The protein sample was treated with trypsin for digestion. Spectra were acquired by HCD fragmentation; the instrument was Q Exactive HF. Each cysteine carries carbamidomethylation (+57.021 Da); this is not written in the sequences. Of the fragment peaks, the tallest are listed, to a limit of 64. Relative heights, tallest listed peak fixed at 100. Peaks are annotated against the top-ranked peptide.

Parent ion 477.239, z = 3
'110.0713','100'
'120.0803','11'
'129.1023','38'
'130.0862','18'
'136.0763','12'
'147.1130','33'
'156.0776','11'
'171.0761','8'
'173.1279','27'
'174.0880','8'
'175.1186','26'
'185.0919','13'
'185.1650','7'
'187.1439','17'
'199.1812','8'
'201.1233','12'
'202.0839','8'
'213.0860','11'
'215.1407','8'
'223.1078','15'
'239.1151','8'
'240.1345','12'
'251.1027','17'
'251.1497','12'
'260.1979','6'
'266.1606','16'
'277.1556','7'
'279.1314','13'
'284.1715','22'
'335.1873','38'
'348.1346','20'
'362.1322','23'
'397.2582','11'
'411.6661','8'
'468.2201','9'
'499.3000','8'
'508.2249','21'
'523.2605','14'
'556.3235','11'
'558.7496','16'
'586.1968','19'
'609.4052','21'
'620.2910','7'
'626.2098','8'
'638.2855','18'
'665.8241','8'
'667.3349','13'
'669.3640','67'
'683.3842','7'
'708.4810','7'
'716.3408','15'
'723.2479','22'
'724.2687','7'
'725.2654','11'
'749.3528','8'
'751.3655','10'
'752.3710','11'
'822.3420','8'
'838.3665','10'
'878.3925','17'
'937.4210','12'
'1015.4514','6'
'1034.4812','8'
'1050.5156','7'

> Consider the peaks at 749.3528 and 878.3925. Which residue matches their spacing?
The residue mass of glutamate (E) is 129.0426, which matches the gap of 129.0397.

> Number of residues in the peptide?
Number of residues: 12.

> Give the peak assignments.
147.1130: y1, 260.1979: y2, 749.3528: y6, 878.3925: y7, 1015.4514: y8, 508.2249: y8^2, 558.7496: y9^2, 665.8241: y11^2, 201.1233: b2, 129.1023: y1-H2O, 130.0862: y1-NH3, 173.1279: a2, 110.0713: imm H

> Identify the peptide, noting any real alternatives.
- VTLTHEEEACLK [secure]